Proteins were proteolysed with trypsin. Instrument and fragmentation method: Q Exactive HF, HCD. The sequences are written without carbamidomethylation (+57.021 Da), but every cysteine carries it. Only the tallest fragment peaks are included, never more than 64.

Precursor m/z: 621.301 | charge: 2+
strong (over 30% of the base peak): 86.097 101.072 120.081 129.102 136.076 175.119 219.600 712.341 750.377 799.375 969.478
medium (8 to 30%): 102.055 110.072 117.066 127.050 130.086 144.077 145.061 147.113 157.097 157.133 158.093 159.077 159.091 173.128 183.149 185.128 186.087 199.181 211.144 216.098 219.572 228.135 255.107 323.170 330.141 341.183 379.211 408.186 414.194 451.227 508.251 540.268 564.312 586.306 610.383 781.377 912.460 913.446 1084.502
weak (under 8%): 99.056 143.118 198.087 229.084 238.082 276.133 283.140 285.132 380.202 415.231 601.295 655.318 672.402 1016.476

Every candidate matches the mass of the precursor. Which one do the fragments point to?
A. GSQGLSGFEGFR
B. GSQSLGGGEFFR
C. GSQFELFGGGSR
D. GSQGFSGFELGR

GSQGLSGFEGFR, choice A. Matched b and y fragment ions: 10 for A, 5 for B, 3 for C and 5 for D.

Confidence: firm
Annotation:
y7: 799.375
imm. L/I: 86.097
imm. Q: 101.072
imm. F: 120.081
y9: 969.478
y6: 712.341
y1: 175.119
y3: 379.211
y8: 912.460
b2-H2O: 127.050
y10-H2O 2+: 540.268
QG internal: 186.087
b2: 145.061
imm. E: 102.055
b4: 330.141
y1-NH3: 158.093
b3-H2O: 255.107
y4: 508.251
a2: 117.066
SQ internal: 216.098
SQ-H2O internal: 198.087
y5: 655.318